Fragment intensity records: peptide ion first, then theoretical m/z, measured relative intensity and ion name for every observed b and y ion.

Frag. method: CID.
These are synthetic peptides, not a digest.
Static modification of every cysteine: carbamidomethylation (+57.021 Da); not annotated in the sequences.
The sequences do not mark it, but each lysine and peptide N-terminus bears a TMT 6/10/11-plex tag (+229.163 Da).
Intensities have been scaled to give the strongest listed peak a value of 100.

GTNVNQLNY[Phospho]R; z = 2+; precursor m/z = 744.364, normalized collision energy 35
287.192   26 = b1,
387.171   4 = y5^2,
388.239   27 = b2,
418.149   24 = y2,
493.726   4 = y7^2,
502.282   84 = b3,
532.192   41 = y3,
601.351   93 = b4,
645.276   62 = y4,
715.394   100 = b5,
773.334   5 = y5,
843.452   95 = b6,
887.377   97 = y6,
956.536   82 = b7,
986.445   91 = y7,
1070.579   64 = b8,
1100.488   43 = y8,
1201.536   25 = y9,
1313.609   50 = b9

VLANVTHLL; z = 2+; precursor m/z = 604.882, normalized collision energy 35
245.186   1 = y2,
329.239   1 = b1,
382.245   6 = y3,
442.323   1 = b2,
482.793   3 = b7^2,
483.293   100 = y4,
513.360   2 = b3,
539.335   90 = b8^2,
582.361   2 = y5,
627.403   5 = b4,
726.471   11 = b5,
827.519   32 = b6,
880.525   1 = y8,
964.578   3 = b7

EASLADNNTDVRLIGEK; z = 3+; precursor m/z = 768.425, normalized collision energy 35
359.213   7 = b1,
376.276   14 = y1,
430.250   7 = b2,
472.808   5 = y6^2,
505.318   5 = y2,
517.282   5 = b3,
562.340   21 = y3,
579.856   2 = y8^2,
630.366   12 = b4,
675.424   12 = y4,
687.401   5 = y10^2,
701.403   12 = b5,
744.423   100 = y11^2,
758.384   5 = b12^2,
788.508   14 = y5,
801.936   7 = y12^2,
814.926   2 = b13^2,
816.430   47 = b6,
837.455   9 = y13^2,
871.468   7 = b14^2,
893.997   7 = y14^2,
930.473   2 = b7,
937.513   12 = y15^2,
964.500   19 = b16^2,
973.031   7 = y16^2,
1043.677   5 = y7,
1044.516   5 = b8,
1259.752   2 = y9,
1260.591   60 = b10

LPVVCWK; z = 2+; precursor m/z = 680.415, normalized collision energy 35
343.254   44 = b1,
376.276   10 = y1,
440.307   2 = b2,
509.291   9 = y6^2,
539.375   7 = b3,
562.355   11 = y2,
638.444   10 = b4,
722.386   18 = y3,
798.474   4 = b5,
821.454   14 = y4,
920.523   2 = y5,
984.554   2 = b6,
1017.575   100 = y6

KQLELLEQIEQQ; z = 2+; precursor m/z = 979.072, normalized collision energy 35
517.262   1 = y4,
587.428   4 = b1,
592.394   9 = b6^2,
645.320   4 = y5,
656.916   24 = b7^2,
715.487   3 = b2,
720.945   94 = b8^2,
774.363   1 = y6,
777.487   54 = b9^2,
828.571   7 = b3,
842.008   83 = b10^2,
887.447   3 = y7,
906.038   100 = b11^2,
957.613   15 = b4,
1070.697   14 = b5,
1183.781   20 = b6,
1312.824   23 = b7,
1440.883   14 = b8,
1553.967   13 = b9,
1683.009   9 = b10

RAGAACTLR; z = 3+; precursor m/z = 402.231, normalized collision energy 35
175.119   60 = y1,
193.639   10 = b1^2,
229.158   20 = b2^2,
288.203   10 = y2,
328.706   10 = b5^2,
346.181   10 = y6^2,
374.692   20 = y7^2,
386.271   40 = b1,
389.251   50 = y3,
408.721   10 = b6^2,
457.308   10 = b2,
459.245   80 = b7^2,
515.787   100 = b8^2,
549.281   40 = y4,
620.318   20 = y5

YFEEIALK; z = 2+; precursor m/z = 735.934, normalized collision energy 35
376.276   71 = y1,
393.234   61 = b1,
489.360   58 = y2,
539.821   3 = y7^2,
540.302   34 = b2,
560.397   97 = y3,
669.345   69 = b3,
673.481   65 = y4,
798.387   100 = b4,
802.524   61 = y5,
911.471   61 = b5,
931.566   47 = y6,
982.508   81 = b6,
1078.635   72 = y7,
1095.592   43 = b7

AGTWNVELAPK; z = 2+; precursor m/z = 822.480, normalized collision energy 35
301.207   3 = b1,
358.229   2 = b2,
376.276   18 = y1,
459.276   7 = b3,
473.328   100 = y2,
544.366   17 = y3,
645.356   8 = b4,
657.450   17 = y4,
759.399   22 = b5,
786.492   17 = y5,
858.467   19 = b6,
885.561   7 = y6,
987.510   37 = b7,
999.604   10 = y7,
1100.594   40 = b8,
1171.631   65 = b9,
1185.683   6 = y8,
1286.731   4 = y9,
1343.752   4 = y10

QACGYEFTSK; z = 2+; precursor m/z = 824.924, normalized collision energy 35
358.229   38 = b1,
376.276   31 = y1,
429.266   30 = b2,
463.308   33 = y2,
564.355   30 = y3,
589.297   25 = b3,
646.318   13 = b4,
711.424   68 = y4,
809.381   33 = b5,
840.466   29 = y5,
938.424   59 = b6,
1003.530   16 = y6,
1060.551   54 = y7,
1085.492   29 = b7,
1186.540   23 = b8,
1220.582   48 = y8,
1273.572   18 = b9,
1291.619   100 = y9